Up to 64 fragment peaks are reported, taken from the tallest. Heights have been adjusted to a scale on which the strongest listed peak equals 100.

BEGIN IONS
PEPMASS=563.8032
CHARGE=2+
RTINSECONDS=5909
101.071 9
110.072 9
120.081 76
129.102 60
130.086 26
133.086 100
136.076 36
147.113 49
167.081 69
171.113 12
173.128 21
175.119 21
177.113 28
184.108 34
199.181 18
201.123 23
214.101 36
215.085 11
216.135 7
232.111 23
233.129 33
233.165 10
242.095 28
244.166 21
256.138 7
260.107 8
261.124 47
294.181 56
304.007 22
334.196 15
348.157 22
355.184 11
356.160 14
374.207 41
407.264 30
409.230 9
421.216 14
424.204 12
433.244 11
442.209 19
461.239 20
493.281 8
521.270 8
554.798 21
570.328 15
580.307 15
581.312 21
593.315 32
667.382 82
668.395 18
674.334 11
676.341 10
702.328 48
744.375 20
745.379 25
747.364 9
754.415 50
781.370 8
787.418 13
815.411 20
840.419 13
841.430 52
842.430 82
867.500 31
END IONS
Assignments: 147.113 -> y1; 294.181 -> y2; 407.264 -> y3; 570.328 -> y4; 667.382 -> y5; 334.196 -> y5^2; 754.415 -> y6; 867.500 -> y7; 260.107 -> b2; 129.102 -> y1-H2O; 130.086 -> y1-NH3; 242.095 -> b2-H2O; 355.184 -> b3-H2O; 356.160 -> b3-NH3; 442.209 -> b4-H2O; 702.328 -> b6-H2O; 815.411 -> b7-H2O; 101.071 -> a1; 232.111 -> a2; 554.798 -> precursor-H2O^2; 348.157 -> internal SPY; 374.207 -> internal PYL; 461.239 -> internal LSPY; 120.081 -> immonium F; 136.076 -> immonium Y
Interpretation: QMLSPYLFK [0.99]
Mods: none
Elemental formula: C54H83N11O13S
Monoisotopic mass: 1125.5893 Da
Precursor error: +2.3 ppm
Backbone bonds with an ion: 7 of 8
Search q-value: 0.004
Cleavage: one end was not made by the enzyme
Order not shown by the fragments: Q1-M2

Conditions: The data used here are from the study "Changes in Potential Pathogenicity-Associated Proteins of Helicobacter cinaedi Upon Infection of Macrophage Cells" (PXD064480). The sample originates from Helicobacter cinaedi CCUG 18818 = ATCC BAA-847. Sample details: strain: ATCC BAA-847. Protease used: trypsin. These spectra were measured on Q Exactive HF.